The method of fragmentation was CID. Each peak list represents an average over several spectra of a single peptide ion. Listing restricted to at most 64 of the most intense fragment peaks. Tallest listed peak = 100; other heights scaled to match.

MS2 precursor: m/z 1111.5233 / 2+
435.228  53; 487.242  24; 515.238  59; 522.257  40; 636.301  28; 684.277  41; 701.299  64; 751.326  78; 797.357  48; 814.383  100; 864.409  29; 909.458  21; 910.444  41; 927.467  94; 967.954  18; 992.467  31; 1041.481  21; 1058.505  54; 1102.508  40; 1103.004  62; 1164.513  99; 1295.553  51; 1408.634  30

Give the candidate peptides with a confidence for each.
{"SAENLGEILMGDQIDNSPYR": "firm, 99%"}

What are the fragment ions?
435.228 -> y_3; 487.242 -> a_5; 515.238 -> b_5; 522.257 -> y_4; 636.301 -> y_5; 684.277 -> b_7-NH3; 701.299 -> b_7; 751.326 -> y_6; 797.357 -> b_8-NH3; 814.383 -> b_8; 864.409 -> y_7; 909.458 -> b_9-H2O; 910.444 -> b_9-NH3; 927.467 -> b_9; 967.954 -> y_17^2+; 992.467 -> y_8; 1041.481 -> b_10-NH3; 1058.505 -> b_10; 1102.508 -> precursor-H2O^2+; 1103.004 -> precursor-NH3^2+; 1164.513 -> y_10; 1295.553 -> y_11; 1408.634 -> y_12

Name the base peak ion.
m/z 814.383 is labelled b_8, which refers to the first 8 residues (SAENLGEI), charge 1+.